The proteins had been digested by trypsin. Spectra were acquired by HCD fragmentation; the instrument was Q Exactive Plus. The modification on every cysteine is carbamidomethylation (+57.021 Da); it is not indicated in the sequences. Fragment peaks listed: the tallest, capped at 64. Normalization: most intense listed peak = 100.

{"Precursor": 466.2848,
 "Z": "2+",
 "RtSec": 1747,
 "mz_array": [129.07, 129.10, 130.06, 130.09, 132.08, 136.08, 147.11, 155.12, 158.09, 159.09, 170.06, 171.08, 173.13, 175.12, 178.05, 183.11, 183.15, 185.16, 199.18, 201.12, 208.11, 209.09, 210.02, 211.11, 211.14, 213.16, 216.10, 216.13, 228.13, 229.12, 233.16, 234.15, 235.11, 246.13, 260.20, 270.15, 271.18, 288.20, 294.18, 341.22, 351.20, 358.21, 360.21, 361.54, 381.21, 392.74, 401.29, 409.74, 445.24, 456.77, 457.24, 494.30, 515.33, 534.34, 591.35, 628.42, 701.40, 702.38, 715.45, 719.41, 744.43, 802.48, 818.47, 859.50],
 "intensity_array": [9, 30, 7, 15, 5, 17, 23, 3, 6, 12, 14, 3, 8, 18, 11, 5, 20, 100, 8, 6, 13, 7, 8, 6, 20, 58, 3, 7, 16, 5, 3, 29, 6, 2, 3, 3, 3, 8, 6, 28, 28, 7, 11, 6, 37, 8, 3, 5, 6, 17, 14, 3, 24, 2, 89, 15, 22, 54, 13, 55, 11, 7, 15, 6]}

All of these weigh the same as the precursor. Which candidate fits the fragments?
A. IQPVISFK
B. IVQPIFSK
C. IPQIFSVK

(B)

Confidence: almost certain, 99%
Assignments: 129.10 (y(1)-18), 130.09 (y(1)-17), 147.11 (y(1)), 183.15 (int(PI-28)), 185.16 (a(2)), 211.14 (int(PI)), 213.16 (b(2)), 216.13 (y(2)-18), 228.13 (int(VQ)), 234.15 (y(2)), 235.11 (int(FS)), 341.22 (b(3)), 351.20 (y(6)-18^2), 358.21 (int(PIF)), 360.21 (y(6)^2), 381.21 (y(3)), 409.74 (y(7)^2), 445.24 (int(PIFS)), 494.30 (y(4)), 591.35 (y(5)), 701.40 (y(6)-18), 702.38 (y(6)-17), 719.41 (y(6)), 818.47 (y(7))
Probable second peptide in the scan: AGSSLNLLR (2+, m/z 465.77): 129.07 (b(2)), 175.12 (y(1)), 216.10 (b(3)), 288.20 (y(2)), 401.29 (y(3)), 515.33 (y(4)), 628.42 (y(5)), 715.45 (y(6)), 802.48 (y(7)), 859.50 (y(8))